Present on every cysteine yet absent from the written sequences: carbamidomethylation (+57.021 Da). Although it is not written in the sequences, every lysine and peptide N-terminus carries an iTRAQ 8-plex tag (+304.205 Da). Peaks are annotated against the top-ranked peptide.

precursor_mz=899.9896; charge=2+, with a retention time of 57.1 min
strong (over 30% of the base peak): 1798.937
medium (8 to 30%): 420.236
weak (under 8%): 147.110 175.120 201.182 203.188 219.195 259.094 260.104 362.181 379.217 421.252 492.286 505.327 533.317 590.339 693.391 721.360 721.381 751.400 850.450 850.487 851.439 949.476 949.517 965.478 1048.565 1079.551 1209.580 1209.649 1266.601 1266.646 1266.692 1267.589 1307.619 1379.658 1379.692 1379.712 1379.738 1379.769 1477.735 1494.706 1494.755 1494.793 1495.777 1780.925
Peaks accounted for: 175.120 = y(1), 492.286 = y(4), 751.400 = y(6), 850.450 = y(7), 965.478 = y(8), 1209.580 = y(10), 1266.646 = y(11), 1379.712 = y(12), 420.236 = b(1), 533.317 = b(2), 590.339 = b(3), 721.381 = b(4), 949.476 = b(6), 1048.565 = b(7), 362.181 = y(3)-NH3, 505.327 = a(2), 1798.937 = precursor
Top candidate: DLGMLDVMQIFGR
Confidence: 0.99
Modified residues: only the fixed ones; Elemental formula: C72[13C]7H131N20[15N]O22S2; Calculated monoisotopic mass: 1797.9424 Da; Matched intensity: 68%; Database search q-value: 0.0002; Observed mass: 1797.965 Da; Order not fixed by the main ion series: M8-Q9, I10-G12

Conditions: Biological source: Arachis hypogaea. Experimental condition: run type: fraction series; material: shell; extract: high-pH reversed-phase peptide fraction; itraq channels: mixed treatment conditions. The protease here was trypsin. The instrument was TripleTOF 5600.